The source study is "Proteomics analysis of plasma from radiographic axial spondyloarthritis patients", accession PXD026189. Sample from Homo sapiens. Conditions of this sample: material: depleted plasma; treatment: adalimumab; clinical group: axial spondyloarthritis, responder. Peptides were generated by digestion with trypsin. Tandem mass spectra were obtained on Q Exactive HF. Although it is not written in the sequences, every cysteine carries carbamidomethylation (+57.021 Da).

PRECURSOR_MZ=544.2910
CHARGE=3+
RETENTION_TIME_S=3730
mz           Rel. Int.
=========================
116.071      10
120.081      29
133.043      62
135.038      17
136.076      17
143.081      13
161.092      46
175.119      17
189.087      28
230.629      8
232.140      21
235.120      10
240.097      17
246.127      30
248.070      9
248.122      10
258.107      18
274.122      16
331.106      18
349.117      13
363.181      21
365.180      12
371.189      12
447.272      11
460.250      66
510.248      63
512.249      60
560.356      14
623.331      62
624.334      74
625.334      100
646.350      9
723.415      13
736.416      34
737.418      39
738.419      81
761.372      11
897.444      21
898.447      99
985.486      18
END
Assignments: 175.12 y1 | 460.25 y4 | 230.63 y4++ | 646.35 y6 | 761.37 y7 | 235.12 b2 | 447.27 b4 | 560.36 b5 | 723.42 b6 | 120.08 Imm-F | 136.08 Imm-Y
Match: PHVLLYFDSVPTSR (99%)
Modified residues: none | Backbone bonds with an ion: 8 of 13 | Precursor neutral mass: 1629.851 Da | Specificity: one end was not made by the enzyme | Residues whose order the peaks leave open: P1-H2, V3-L4, S9-V10, P11-S13